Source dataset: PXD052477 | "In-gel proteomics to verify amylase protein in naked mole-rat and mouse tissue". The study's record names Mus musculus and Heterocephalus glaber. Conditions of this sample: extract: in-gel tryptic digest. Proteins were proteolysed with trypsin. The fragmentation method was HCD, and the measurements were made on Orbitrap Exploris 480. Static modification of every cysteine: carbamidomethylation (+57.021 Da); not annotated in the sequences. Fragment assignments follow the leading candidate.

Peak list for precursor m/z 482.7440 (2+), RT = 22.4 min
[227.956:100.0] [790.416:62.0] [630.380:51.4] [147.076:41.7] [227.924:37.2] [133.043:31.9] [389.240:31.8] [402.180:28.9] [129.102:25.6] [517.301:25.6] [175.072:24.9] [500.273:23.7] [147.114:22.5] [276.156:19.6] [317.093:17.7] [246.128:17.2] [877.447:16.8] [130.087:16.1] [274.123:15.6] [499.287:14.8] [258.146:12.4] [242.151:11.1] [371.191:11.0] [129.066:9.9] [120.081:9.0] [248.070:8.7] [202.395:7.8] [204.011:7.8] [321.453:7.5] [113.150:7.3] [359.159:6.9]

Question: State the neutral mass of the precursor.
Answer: 963.473 Da, where the mass equals 2 times (m/z − 1.00728).

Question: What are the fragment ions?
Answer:
129.102 y1-18
130.087 y1-17
133.043 imm. C(cam)
147.076 a2
147.114 y1
175.072 b2
242.151 int. IQ
246.128 int. CI-28
248.070 int. SC
258.146 y2-18
274.123 int. CI
276.156 y2
317.093 b3-18
371.191 int. QLE
389.240 y3
402.180 int. CIQ
499.287 y4-18
500.273 y4-17
517.301 y4
630.380 y5
790.416 y6
877.447 y7

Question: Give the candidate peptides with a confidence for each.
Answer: SSCIQLEK (confidence 99%)

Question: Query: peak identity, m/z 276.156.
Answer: For m/z 276.156, the assignment is y2: the last 2 residues (EK), charge 1+.

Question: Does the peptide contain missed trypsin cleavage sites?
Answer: No missed cleavages.

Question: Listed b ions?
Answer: b2.